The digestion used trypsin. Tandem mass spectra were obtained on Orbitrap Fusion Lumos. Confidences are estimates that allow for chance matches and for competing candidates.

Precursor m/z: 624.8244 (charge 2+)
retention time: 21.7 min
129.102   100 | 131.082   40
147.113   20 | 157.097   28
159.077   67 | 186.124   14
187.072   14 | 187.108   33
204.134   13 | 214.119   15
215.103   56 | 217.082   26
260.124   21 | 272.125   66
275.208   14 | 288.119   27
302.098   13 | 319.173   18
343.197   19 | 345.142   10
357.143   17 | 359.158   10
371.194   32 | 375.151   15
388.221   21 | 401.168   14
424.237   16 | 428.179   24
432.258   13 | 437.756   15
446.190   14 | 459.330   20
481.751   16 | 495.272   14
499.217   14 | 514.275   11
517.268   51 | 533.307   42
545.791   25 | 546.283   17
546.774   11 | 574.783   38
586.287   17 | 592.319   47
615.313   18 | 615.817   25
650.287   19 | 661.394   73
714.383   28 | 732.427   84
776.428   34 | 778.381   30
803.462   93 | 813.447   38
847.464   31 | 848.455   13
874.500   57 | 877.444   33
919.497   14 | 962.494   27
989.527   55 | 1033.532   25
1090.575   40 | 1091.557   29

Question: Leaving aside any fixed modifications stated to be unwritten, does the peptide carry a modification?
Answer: Yes: deamidation on N4.

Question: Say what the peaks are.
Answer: 147.113 y1 +K, 275.208 y2 +K, 459.330 y4 +AL, 661.394 y6 +SD, 732.427 y7 +A, 803.462 y8 +A, 874.500 y9 +A, 437.756 y9++, 989.527 y10 +N[+0.9840], 495.272 y10++, 1090.575 y11 +T, 545.791 y11++, 159.077 b2 +SA, 260.124 b3 +T, 375.151 b4 +N[+0.9840], 446.190 b5 +A, 129.102 y1-H2O, 357.143 b4-H2O, 428.179 b5-H2O, 499.217 b6-H2O, 131.082 a2, 615.817 precursor-H2O++, 214.119 int(AAA), 288.119 int(ATN[+0.9840]), 345.142 int(AASD), 359.158 int(ATN[+0.9840]A)

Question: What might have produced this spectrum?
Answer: SATN[+0.9840]AAASDALKK
Match probability: 0.99
Also possible: none in contention

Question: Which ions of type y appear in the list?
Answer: y1, y2, y4, y6, y7, y8, y9, y10 and y11.

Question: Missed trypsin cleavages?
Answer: Count: 1. Location: after K12.

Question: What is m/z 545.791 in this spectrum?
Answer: The ion at m/z 545.791 is y11++, corresponding to the last 11 residues (TNAAASDALKK), charge 2+.